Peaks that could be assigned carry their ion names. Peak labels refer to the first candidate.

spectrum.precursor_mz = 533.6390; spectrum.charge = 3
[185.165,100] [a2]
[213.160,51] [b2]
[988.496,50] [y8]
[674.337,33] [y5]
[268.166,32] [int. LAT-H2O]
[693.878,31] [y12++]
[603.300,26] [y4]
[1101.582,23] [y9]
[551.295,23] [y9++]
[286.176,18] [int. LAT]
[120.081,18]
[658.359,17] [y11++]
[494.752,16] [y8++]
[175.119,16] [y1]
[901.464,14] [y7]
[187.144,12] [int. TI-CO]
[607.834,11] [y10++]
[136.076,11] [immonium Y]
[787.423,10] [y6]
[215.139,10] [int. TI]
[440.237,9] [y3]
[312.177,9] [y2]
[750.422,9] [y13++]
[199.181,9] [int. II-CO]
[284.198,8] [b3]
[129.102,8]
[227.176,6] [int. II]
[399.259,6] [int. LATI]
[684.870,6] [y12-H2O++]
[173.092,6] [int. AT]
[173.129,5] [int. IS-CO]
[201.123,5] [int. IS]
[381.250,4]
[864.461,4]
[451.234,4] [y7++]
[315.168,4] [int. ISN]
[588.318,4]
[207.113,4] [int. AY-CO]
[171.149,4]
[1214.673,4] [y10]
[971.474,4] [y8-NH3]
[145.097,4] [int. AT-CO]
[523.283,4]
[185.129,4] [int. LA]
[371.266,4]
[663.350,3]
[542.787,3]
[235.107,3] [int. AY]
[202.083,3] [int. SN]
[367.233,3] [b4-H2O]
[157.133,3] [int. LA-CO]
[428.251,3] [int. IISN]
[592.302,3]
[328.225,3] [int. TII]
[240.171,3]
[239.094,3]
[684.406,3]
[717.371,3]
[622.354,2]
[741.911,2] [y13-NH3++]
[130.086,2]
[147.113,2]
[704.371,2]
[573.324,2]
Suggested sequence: VLATIISNLAYQHR
How sure: confident, 99%
Mods: none | Formula: C72H119N21O20 | Calculated mass: 1597.8940 Da | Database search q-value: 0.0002 | Source protein: Proteasome subunit beta (WBGene00100827, A0A2A6D3N4) | Position in protein: 86-99 | Taxon: Pristionchus pacificus | Observed mass: 1597.895 Da | Order not fixed by the main ion series: none

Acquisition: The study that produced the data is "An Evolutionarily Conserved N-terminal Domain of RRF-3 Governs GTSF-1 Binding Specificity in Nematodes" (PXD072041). Species listed for the study: Caenorhabditis briggsae and Pristionchus pacificus. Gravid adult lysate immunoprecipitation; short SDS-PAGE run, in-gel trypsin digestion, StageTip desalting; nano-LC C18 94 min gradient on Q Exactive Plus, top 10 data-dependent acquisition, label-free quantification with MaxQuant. Cleaved with trypsin. Acquisition: HCD on Q Exactive Plus.